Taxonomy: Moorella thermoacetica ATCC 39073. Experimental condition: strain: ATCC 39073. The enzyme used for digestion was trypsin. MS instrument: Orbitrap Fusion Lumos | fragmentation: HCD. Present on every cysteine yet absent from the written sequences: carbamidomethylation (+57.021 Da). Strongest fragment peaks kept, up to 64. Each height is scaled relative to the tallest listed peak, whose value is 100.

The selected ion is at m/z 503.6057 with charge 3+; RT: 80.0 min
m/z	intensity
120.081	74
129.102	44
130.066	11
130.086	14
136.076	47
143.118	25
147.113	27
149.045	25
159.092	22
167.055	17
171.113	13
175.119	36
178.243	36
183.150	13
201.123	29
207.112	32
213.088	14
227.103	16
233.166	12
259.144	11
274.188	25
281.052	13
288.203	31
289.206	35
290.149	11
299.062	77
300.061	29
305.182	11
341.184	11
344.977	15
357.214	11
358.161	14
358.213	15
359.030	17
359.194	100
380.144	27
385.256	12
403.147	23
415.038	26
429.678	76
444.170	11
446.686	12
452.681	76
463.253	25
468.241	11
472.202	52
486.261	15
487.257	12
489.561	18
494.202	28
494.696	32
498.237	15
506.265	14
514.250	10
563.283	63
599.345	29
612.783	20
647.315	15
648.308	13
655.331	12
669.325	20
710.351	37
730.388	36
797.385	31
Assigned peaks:
| m/z | ion |
|---|---|
| 147.11 | y1 |
| 359.19 | y3 |
| 506.27 | y4 |
| 563.28 | y5 |
| 710.35 | y6 |
| 797.39 | y7 |
| 357.21 | b3 |
| 599.35 | b5 |
| 129.10 | y1-H2O |
| 130.09 | y1-NH3 |
| 341.18 | y3-H2O |
| 358.16 | internal-DLE |
| 486.26 | internal-KDLE |
| 120.08 | F immonium |
Peptide: LKDLEISFGFPDK (very high)
Modifications: none | Elemental formula: C71H109N15O21 | Theoretical neutral mass: 1507.7922 Da | Share of listed intensity explained: 28% | Protein: Uncharacterized protein (Moth_1746, Q2RHP2) | Protein positions: 118-130 | Residues whose order the peaks leave open: L1-D3, L4-E5, P11-D12